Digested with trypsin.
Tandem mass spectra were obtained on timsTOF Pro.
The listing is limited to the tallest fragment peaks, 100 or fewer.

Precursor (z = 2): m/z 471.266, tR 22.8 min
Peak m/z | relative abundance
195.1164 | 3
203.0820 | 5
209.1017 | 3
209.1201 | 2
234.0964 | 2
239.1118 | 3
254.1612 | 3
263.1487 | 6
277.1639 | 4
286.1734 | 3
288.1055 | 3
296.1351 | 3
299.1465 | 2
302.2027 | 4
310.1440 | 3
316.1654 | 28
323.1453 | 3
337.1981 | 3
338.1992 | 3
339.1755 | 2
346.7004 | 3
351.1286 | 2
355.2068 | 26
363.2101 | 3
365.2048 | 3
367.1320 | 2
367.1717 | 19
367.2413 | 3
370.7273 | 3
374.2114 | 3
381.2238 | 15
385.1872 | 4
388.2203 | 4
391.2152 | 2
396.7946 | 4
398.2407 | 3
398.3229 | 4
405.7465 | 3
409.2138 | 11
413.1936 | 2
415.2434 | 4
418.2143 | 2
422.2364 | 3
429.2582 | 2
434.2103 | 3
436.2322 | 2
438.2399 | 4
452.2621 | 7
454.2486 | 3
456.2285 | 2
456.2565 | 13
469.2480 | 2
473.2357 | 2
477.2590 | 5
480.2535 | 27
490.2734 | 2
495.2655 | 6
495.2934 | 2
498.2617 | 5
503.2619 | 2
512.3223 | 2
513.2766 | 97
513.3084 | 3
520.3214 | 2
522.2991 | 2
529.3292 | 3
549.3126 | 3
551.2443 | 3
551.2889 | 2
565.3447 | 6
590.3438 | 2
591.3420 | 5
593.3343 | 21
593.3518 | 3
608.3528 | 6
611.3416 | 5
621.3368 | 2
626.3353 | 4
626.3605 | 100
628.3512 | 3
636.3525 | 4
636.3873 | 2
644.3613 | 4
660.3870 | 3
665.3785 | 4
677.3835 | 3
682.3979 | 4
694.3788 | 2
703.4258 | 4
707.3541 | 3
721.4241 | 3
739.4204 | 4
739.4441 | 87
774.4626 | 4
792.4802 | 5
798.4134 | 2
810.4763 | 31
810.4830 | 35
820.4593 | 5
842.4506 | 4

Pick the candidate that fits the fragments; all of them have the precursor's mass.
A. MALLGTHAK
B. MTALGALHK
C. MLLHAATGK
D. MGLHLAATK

A
b and y ions that find a matching peak: 10 for A, 2 for B, 3 for C and 3 for D.

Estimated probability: 99%
Fragment annotation: 203.0820 is b2 | 209.1017 is HA internal | 239.1118 is TH internal | 296.1351 is GTH internal | 316.1654 is b3 | 337.1981 is y3-H2O | 355.2068 is y3 | 367.1717 is GTHA internal | 405.7465 is y8++ | 429.2582 is b4 | 438.2399 is y4-H2O | 456.2565 is y4 | 495.2655 is y5-H2O | 513.2766 is y5 | 608.3528 is y6-H2O | 626.3605 is y6 | 721.4241 is y7-H2O | 739.4441 is y7 | 792.4802 is y8-H2O | 810.4830 is y8